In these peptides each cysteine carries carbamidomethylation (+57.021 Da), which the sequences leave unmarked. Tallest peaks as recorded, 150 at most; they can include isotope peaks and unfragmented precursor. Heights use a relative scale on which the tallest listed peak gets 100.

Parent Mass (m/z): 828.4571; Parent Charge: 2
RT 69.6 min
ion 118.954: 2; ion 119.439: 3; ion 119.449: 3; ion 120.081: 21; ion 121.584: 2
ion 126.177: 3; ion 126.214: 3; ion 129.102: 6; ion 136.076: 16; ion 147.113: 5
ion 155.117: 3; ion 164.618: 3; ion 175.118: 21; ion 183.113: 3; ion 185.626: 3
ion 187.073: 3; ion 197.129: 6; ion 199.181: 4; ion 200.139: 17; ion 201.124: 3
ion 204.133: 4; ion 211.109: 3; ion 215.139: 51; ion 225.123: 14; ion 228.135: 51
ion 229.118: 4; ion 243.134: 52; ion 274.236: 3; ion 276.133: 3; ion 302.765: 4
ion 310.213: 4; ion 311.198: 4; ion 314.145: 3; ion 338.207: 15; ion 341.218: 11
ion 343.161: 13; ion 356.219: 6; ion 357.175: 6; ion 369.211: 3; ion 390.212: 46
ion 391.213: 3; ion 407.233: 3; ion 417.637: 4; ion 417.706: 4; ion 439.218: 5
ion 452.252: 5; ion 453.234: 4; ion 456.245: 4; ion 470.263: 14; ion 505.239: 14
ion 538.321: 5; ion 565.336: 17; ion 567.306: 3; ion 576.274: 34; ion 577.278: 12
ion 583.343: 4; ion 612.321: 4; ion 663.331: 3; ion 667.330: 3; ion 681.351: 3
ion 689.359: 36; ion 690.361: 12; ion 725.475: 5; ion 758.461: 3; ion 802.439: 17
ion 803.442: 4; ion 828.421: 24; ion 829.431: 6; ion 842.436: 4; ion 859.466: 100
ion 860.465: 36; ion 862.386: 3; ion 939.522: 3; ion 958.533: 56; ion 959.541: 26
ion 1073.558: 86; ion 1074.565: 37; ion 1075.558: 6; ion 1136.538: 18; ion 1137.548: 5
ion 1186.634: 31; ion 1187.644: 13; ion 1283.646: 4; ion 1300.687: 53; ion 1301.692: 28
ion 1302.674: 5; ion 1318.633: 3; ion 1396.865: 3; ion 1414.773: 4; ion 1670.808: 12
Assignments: y1 = 175.118 | internal-AD = 187.073 | internal-IN-CO = 200.139 | internal-LD-CO = 201.124 | a2 = 215.139 | b2-H2O = 225.123 | internal-IN = 228.135 | internal-LD = 229.118 | b2 = 243.134 | b3-H2O = 338.207 | internal-LIN = 341.218 | internal-NLD = 343.161 | b3 = 356.219 | y3 = 390.212 | y3 iso1 = 391.213 | b4-H2O = 452.252 | b4-NH3 = 453.234 | internal-INLD = 456.245 | b4 = 470.263 | y4 = 505.239 | b5-H2O = 565.336 | y5 = 576.274 | y5 iso1 = 577.278 | b5 = 583.343 | b6-NH3 = 681.351 | y6 = 689.359 | y6 iso1 = 690.361 | y7 = 802.439 | y7 iso1 = 803.442 | y8-NH3 = 842.436 | y8 = 859.466 | y8 iso1 = 860.465 | y9 = 958.533 | y9 iso1 = 959.541 | y10 = 1073.558 | y10 iso1 = 1074.565 | y11 = 1186.634 | y11 iso1 = 1187.644 | y12-NH3 = 1283.646 | y12 = 1300.687 | y12 iso1 = 1301.692
Sequences that fit:
#1 ELINLDVGLIADSQR	high, 99%
Modified residues: none
Chemical formula: C71H122N20O25
Theoretical neutral mass: 1654.8890 Da
Precursor mass error: +6.4 ppm
Intensity explained: 79%
Backbone bonds with an ion: 12 of 14
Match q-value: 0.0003
Protein's organism: Drosophila melanogaster
Order not fixed by the main ion series: E1-L2, S13-Q14

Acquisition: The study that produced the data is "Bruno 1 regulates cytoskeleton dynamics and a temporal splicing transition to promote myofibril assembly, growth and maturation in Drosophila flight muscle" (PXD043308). The biological source of the sample is Drosophila melanogaster. Proteins were subjected to digestion with trypsin. The fragmentation method was HCD, and the measurements were made on Q Exactive HF.